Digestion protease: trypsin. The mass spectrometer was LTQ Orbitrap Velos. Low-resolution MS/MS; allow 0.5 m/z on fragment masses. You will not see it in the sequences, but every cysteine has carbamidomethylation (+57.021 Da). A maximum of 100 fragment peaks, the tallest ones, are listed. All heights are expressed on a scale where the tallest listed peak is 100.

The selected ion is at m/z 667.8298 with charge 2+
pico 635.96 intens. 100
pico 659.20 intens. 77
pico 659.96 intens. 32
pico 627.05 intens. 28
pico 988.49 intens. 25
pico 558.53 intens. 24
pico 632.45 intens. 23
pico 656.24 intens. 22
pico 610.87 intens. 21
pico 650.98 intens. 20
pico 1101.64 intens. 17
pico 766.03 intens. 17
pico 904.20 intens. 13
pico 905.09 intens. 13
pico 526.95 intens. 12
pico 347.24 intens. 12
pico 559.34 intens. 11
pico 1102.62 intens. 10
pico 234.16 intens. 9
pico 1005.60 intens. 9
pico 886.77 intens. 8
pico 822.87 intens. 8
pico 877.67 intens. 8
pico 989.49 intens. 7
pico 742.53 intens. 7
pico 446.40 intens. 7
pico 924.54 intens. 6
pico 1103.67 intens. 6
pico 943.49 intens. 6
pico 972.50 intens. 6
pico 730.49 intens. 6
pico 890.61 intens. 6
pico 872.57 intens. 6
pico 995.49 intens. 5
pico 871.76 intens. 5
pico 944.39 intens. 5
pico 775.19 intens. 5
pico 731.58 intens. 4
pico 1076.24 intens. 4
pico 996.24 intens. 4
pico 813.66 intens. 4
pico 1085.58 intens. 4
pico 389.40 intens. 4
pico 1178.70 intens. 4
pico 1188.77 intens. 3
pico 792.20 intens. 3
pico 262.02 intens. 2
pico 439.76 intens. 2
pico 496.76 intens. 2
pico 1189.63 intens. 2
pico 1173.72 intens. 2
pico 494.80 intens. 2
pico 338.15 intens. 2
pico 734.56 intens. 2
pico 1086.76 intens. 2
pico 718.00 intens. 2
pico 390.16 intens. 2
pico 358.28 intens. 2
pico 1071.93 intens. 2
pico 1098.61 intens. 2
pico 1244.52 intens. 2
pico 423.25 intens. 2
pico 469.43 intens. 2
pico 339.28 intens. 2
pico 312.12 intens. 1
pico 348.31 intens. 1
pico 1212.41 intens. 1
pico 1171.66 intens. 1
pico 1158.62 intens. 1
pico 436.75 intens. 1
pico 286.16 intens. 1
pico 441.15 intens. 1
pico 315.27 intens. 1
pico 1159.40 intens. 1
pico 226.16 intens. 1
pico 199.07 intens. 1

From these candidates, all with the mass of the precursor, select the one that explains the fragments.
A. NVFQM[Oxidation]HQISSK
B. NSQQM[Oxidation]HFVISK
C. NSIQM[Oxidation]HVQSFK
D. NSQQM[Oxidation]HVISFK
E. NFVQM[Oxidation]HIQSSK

Result: B, NSQQM[Oxidation]HFVISK. Number of matched b and y ions: 6 for A, 12 for B, 4 for C, 6 for D and 8 for E.

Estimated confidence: very strong
Annotation:
234.16 → y2
347.24 → y3
446.40 → y4
730.49 → y6
877.67 → y7
1005.60 → y8
610.87 → y10++
742.53 → b6
988.49 → b8
1101.64 → b9
1188.77 → b10
558.53 → y9-H2O++
659.20 → p-H2O++
989.49 → b8 isotope
1102.62 → b9 isotope
1189.63 → b10 isotope